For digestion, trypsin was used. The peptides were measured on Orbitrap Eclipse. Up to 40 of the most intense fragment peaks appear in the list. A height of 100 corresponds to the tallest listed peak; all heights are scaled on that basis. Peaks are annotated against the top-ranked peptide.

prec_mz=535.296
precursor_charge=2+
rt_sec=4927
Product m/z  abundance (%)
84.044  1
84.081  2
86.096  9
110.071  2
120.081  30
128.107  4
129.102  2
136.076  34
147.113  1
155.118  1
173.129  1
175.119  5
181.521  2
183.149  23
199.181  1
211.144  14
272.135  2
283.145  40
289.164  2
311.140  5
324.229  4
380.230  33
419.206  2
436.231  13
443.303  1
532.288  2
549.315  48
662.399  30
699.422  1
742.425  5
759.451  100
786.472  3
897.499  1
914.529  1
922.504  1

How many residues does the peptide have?
It has 8 residues.

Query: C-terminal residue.
Arginine, written R.

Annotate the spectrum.
86.096  L/I immonium
120.081  F immonium
136.076  Y immonium
175.119  y1
183.149  internal PL-28
211.144  internal PL
272.135  y2-17
283.145  a2
289.164  y2
311.140  b2
324.229  internal PLL
380.230  y6(2+)
419.206  y3-17
436.231  y3
532.288  y4-17
549.315  y4
662.399  y5
742.425  y6-17
759.451  y6

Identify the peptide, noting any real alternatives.
FYPLLFNR
Conf.: secure, 99%

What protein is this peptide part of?
Selenide, water dikinase (TGME49_280560, A0A125YUJ3), residues 823 to 830.

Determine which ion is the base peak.
The m/z 759.451 peak is y6, meaning the last 6 residues (PLLFNR), charge 1+.

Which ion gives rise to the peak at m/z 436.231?
What appears at m/z 436.231 is y3, namely the last 3 residues (FNR), charge 1+.

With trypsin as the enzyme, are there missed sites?
Missed sites: 0.